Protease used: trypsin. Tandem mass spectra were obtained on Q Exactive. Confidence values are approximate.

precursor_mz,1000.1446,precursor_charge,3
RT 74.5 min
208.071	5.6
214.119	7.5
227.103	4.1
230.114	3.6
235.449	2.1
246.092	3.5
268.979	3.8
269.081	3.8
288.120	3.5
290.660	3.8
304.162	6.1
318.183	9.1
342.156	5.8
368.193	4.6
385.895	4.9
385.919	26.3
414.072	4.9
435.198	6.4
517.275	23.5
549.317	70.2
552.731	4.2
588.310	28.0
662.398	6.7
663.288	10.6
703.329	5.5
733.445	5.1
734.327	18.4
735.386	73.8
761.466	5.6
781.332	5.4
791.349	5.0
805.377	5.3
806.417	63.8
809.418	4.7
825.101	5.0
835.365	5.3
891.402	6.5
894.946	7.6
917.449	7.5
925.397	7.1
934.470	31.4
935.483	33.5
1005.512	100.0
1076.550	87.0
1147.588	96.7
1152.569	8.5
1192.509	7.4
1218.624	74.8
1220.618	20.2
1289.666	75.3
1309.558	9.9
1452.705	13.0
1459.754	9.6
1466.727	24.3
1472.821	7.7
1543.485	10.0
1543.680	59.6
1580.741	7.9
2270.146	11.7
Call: GHFSYAATQNMTTEGIAAAAAQAFANVER (confidence 99%)
PTMs: none
Matched intensity: 64%
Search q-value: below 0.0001
From protein: TldD/PmbA family protein (FUT82_12645, A0A0B7GX77)
Position in protein: 60-88
Neutral mass: 2997.412 Da
Annotation:
mz,ion
214.119,internal NV
230.114,internal TQ
246.092,internal NM
288.120,internal TEG
304.162,y2
342.156,b3
368.193,y6^2
517.275,y4
588.310,y5
663.288,b6
734.327,b7
735.386,y6
806.417,y7
917.449,y8-NH3
934.470,y8
1005.512,y9
1076.550,y10
1147.588,y11
1218.624,y12
1289.666,y13
1309.558,b12
1459.754,y15